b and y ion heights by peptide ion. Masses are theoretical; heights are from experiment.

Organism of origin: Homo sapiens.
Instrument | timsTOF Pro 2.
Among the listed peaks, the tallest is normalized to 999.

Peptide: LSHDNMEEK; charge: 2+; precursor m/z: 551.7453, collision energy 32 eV
276.155 611 y2
405.198 611 y3
453.209 426 b4
536.238 611 y4
567.252 999 b5
650.281 684 y5
698.293 222 b6
765.308 703 y6
827.335 833 b7
902.367 462 y7
956.378 407 b8
989.399 204 y8

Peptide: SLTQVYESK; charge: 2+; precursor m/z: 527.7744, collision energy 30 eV
234.145 352 y2
363.187 746 y3
430.230 380 b4
526.251 450 y4
529.298 900 b5
625.319 999 y5
753.378 689 y6
854.425 310 y7
908.436 169 b8

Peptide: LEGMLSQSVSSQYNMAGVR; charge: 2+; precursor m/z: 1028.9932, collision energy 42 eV
243.134 133 b2
274.187 102 y2
300.155 184 b3
331.209 999 y3
402.246 466 y4
431.196 419 b4
533.286 345 y5
544.280 878 b5
631.312 431 b6
647.329 533 y6
759.371 599 b7
810.393 423 y7
846.403 251 b8
938.451 204 y8
945.471 478 b9
1025.483 239 y9
1032.503 192 b10
1112.515 568 y10
1119.535 157 b11
1211.584 39 y11
1247.594 231 b12
1298.616 231 y12
1410.657 47 b13
1426.674 145 y13
1513.706 161 y14

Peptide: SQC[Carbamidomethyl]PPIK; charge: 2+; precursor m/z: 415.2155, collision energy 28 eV
216.098 999 b2
357.250 699 y3
376.129 342 b3
454.302 400 y4
614.333 471 y5

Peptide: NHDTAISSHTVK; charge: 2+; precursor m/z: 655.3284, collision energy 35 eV
252.109 524 b2
347.229 549 y3
367.136 325 b3
468.184 549 b4
484.288 999 y4
539.221 500 b5
652.305 575 b6
658.352 275 y6
771.436 749 y7
842.473 624 y8
943.521 699 y9
1058.548 575 y10

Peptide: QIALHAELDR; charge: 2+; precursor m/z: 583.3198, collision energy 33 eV
242.150 450 b2
313.187 205 b3
403.230 213 y3
426.271 410 b4
532.273 401 y4
563.330 82 b5
603.310 876 y5
634.367 98 b6
740.369 999 y6
853.453 655 y7
876.494 393 b8
924.490 778 y8
1037.574 82 y9

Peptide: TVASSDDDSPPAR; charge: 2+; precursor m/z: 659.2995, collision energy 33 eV
272.160 740 b3
343.209 655 y3
359.193 482 b4
440.262 620 y4
527.294 999 y5
791.305 930 b8
872.374 172 y8
878.337 723 b9
959.406 413 y9
1046.438 190 y10
1117.476 568 y11

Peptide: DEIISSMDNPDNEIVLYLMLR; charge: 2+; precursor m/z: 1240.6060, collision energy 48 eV
358.161 881 b3
419.243 666 y3
532.328 568 y4
645.309 999 b6
695.391 666 y5
776.349 235 b7
891.376 235 b8

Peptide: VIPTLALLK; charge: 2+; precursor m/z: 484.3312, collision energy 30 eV
260.197 188 y2
373.281 488 y3
444.318 488 y4
557.402 541 y5
658.450 323 y6
755.503 999 y7
868.587 105 y8

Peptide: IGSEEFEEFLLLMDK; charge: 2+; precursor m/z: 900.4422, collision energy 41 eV
262.140 999 y2
387.187 999 b4
393.180 472 y3
506.264 799 y4
516.230 690 b5
619.348 872 y5
663.298 745 b6
732.432 200 y6
879.501 182 y7
921.384 182 b8
1008.543 200 y8
1137.586 436 y9
1284.654 363 y10
1413.697 381 y11

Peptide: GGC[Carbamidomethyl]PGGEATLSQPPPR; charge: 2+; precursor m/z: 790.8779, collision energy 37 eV
272.172 217 y2
275.081 528 b3
369.224 195 y3
429.155 319 b5
466.277 999 y4
486.177 203 b6
594.336 355 y5
615.219 72 b7
681.368 232 y6
686.256 224 b8
787.304 80 b9
794.452 181 y7
895.500 485 y8
966.537 195 y9
1115.479 80 b12
1306.675 72 y13